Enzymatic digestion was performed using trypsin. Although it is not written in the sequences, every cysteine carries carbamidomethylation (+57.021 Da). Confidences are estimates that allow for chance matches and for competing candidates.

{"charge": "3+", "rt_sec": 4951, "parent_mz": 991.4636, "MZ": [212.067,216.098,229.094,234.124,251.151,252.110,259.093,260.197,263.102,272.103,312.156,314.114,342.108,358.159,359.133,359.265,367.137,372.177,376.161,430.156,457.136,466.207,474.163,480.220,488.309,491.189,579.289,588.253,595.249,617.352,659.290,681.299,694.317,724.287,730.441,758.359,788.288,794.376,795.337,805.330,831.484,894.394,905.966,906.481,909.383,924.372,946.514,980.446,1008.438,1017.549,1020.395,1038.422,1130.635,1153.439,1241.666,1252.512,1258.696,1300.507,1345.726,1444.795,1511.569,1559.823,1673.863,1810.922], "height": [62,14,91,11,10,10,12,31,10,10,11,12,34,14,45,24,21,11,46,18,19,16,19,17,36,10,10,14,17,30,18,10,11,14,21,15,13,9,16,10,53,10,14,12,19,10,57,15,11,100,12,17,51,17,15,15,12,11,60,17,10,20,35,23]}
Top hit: NNFDENAEDIHNDVSQLADTLEEVLK (confidence 99%)
Modified residues: none
Monoisotopic mass: 2971.3683 Da
Precursor error: +0.2 ppm
Backbone bonds with an ion: 18 of 25
Neutral mass: 2971.369 Da
Identified fragments: 212.067 [b2-NH3] | 216.098 [internal SQ] | 229.094 [b2] | 251.151 [internal IH] | 252.110 [internal HN] | 259.093 [internal EE] | 260.197 [y2] | 263.102 [internal FD] | 358.159 [internal EDI] | 359.133 [b3-NH3] | 359.265 [y3] | 367.137 [internal HND] | 372.177 [internal LEE] | 376.161 [b3] | 430.156 [internal DENA] | 466.207 [internal HNDV] | 474.163 [b4-NH3] | 480.220 [internal DIHN] | 488.309 [y4] | 491.189 [b4] | 617.352 [y5] | 730.441 [y6] | 788.288 [b7-NH3] | 805.330 [b14-H2O^2] | 831.484 [y7] | 905.966 [y16^2] | 946.514 [y8] | 1017.549 [y9] | 1130.635 [y10] | 1241.666 [y11-NH3] | 1258.696 [y11] | 1345.726 [y12] | 1444.795 [y13] | 1511.569 [b13-NH3] | 1559.823 [y14] | 1673.863 [y15] | 1810.922 [y16]